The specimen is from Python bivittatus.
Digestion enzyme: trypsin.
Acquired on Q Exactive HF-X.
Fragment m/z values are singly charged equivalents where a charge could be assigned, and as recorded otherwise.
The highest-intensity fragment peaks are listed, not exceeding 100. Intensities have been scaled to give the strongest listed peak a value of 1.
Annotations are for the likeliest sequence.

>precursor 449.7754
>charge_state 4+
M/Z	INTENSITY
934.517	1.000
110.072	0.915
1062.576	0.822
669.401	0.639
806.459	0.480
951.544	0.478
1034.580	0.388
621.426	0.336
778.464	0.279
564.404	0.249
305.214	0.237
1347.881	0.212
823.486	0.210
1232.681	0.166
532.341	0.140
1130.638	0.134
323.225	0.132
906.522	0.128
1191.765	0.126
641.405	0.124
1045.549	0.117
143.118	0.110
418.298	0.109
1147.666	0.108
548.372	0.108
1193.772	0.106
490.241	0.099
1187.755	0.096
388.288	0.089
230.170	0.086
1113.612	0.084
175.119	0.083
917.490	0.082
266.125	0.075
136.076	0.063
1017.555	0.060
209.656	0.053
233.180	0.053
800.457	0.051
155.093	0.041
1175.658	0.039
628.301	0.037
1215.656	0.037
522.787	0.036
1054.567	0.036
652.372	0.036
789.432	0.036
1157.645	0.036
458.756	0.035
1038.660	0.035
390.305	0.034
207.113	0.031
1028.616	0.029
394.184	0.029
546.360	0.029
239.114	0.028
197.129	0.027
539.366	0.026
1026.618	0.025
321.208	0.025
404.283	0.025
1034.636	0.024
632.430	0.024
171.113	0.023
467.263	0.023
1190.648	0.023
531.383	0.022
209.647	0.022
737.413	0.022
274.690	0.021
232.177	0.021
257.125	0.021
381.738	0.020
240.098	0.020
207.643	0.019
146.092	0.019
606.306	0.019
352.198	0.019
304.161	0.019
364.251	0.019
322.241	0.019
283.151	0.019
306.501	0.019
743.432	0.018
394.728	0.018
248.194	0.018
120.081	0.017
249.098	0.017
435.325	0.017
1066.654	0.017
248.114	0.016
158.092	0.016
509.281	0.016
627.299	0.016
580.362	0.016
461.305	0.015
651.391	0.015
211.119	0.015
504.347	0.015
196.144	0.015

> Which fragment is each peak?
564.404 (y2 +LK(tmtpro)) | 621.426 (y3 +G) | 418.298 (b1 +(tmtpro)-L) | 532.341 (b2 +N) | 669.401 (b3 +H) | 806.459 (b4 +H) | 934.517 (b5 +Q) | 1062.576 (b6 +Q) | 1175.658 (b7 +I) | 1232.681 (b8 +G) | 651.391 (b3-H2O) | 652.372 (b3-NH3) | 789.432 (b4-NH3) | 394.728 (b4-H2O 2+) | 917.490 (b5-NH3) | 458.756 (b5-H2O 2+) | 1045.549 (b6-NH3) | 522.787 (b6-H2O 2+) | 1157.645 (b7-H2O) | 1215.656 (b8-NH3) | 390.305 (a1) | 504.347 (a2) | 641.405 (a3) | 778.464 (a4) | 906.522 (a5) | 1034.580 (a6) | 1147.666 (a7) | 143.118 (int(IG-CO)) | 171.113 (int(IG)) | 257.125 (int(QQ)) | 266.125 (int(HQ)) | 394.184 (int(HQQ)) | 110.072 (imm H) | 305.214 (tag ion)

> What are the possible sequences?
(tmtpro)-LNHHQQIGLK(tmtpro) (99%)

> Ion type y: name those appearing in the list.
y2 and y3.